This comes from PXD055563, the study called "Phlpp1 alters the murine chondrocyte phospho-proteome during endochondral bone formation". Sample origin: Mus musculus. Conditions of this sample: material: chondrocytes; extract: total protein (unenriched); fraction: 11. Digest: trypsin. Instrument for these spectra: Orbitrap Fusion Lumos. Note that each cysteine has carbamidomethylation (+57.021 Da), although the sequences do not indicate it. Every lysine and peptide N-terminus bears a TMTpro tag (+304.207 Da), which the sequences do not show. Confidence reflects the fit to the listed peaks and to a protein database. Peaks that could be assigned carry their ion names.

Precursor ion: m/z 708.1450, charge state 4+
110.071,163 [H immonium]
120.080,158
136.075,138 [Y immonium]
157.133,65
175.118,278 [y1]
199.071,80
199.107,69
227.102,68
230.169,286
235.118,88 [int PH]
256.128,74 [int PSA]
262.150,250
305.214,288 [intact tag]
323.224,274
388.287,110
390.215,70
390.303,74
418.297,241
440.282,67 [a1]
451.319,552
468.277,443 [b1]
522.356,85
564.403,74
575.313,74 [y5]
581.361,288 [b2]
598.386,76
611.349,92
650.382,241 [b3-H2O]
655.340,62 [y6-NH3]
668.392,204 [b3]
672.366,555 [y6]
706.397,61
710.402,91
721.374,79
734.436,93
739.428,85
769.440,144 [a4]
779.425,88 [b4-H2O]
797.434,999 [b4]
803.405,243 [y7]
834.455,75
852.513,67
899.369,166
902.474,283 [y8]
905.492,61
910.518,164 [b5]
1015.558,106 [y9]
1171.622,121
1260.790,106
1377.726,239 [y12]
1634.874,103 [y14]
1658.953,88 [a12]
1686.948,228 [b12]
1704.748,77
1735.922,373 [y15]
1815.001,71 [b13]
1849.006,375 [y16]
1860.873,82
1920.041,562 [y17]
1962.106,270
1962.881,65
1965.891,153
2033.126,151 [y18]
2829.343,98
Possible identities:
* YISEIAITTRPHQIVMPSAIER (0.99)
Elemental formula: C120[13C]7H210N32[15N]2O36S
Precursor error: -1.2 ppm
From protein: Ubiquitin carboxyl-terminal hydrolase 9X (Usp9x, P70398)
Position in protein: 1968-1989